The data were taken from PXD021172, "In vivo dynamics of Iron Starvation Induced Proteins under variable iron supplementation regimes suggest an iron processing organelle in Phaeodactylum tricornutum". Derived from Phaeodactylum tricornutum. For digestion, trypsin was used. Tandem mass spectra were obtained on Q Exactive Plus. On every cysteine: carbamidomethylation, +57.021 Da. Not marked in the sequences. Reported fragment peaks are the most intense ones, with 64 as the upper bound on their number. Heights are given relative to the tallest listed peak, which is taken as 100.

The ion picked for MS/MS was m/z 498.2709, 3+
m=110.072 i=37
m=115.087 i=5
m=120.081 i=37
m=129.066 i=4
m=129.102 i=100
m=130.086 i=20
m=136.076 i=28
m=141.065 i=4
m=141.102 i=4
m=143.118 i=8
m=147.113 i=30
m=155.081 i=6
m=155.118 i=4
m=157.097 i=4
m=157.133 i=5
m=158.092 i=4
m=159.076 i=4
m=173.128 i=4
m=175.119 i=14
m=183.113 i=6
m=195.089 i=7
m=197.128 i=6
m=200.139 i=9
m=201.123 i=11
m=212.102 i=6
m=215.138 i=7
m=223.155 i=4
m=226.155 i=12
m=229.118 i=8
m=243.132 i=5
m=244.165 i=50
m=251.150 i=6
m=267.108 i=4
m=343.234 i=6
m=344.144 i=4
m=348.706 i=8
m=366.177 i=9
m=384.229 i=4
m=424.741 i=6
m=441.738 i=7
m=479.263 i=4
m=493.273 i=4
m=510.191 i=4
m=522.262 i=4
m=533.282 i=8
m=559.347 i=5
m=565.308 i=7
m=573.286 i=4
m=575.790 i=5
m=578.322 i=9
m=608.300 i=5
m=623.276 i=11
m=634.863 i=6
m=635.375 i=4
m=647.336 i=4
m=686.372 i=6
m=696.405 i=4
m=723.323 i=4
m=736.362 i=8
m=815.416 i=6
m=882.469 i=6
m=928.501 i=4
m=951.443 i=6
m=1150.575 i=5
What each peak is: 110.07 is imm. H; 129.10 is y1-H2O; 130.09 is y1-NH3; 141.10 is b3-H2O(2+); 147.11 is y1; 183.11 is b2-NH3; 200.14 is b2; 226.16 is y2-H2O; 244.17 is y2; 343.23 is y3; 344.14 is LDD internal; 366.18 is VEH internal; 479.26 is VEHL internal; 493.27 is HLEL internal; 533.28 is y9(2+); 565.31 is b5; 573.29 is y5; 575.79 is b10(2+); 647.34 is y11(2+); 686.37 is y6; 815.42 is y7; 928.50 is y8; 1150.58 is b10
Assignment: AKVEHLELDDVPK
Assignment confidence: 99%
Modified residues: none; Molecular formula: C66H109N17O22; Calculated monoisotopic mass: 1491.7933 Da; Precursor error: -1.6 ppm; Backbone bonds with an ion: 9 of 12; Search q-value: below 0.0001; Taxon: Phaeodactylum tricornutum; Order not fixed by the main ion series: A1-K2, V3-E4